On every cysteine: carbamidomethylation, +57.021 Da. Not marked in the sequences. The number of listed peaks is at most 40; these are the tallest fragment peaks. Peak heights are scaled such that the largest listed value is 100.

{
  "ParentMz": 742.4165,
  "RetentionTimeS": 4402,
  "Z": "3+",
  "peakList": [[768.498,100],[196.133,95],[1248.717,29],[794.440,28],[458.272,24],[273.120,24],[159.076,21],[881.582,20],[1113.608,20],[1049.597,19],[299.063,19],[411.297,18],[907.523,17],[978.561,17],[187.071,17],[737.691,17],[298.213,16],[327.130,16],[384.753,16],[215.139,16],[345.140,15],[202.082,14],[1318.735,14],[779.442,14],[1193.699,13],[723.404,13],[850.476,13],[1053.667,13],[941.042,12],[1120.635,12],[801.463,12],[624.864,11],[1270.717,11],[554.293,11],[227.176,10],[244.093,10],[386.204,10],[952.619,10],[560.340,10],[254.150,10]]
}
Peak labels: 768.498 y7, 384.753 y7(2+), 881.582 y8 +L, 952.619 y9 +A, 1053.667 y10 +T, 1270.717 y12 +GC, 202.082 b2 +NS, 273.120 b3 +A, 386.204 b4 +L, 554.293 b6-H2O, 298.213 int(VVV)
Candidate: NSALSVVVNAGCTALPALLNIK (confidence 90%)
Modifications: only the fixed ones
Formula: C97H169N27O30S
Backbone bonds with an ion: 8 of 21
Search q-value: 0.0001
Protein match: GH10162p (Sou, Q9W2N5)
Position in protein: 320-341
Organism: Drosophila melanogaster
Residues the ladder does not order: N1-S2, S5-A10, G11-C12, P16-K22
Likely co-fragmented peptide: DAGTIAGLNVLRIINEPTAAAIAYGLDKK, 4+, precursor 742.92. Ions: 187.071 b2, 244.093 b3, 345.140 b4, 560.340 y5, 723.404 y6, 794.440 y7, 907.523 y8, 978.561 y9, 1049.597 y10, 1120.635 y11, 1318.735 y13

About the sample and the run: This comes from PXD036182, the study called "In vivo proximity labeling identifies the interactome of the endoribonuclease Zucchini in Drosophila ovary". The sample comes from Drosophila melanogaster. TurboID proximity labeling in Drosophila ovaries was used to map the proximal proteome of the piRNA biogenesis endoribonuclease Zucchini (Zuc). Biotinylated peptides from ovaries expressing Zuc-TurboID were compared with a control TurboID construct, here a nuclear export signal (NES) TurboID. Recorded for this sample: material: ovary; genotype: transgenic Zucchini-TurboID; treatment: bait: Zucchini-TurboID; extract: streptavidin-enriched biotinylated peptides. Protease: trypsin. Instrument: Orbitrap Eclipse (fragmentation by HCD).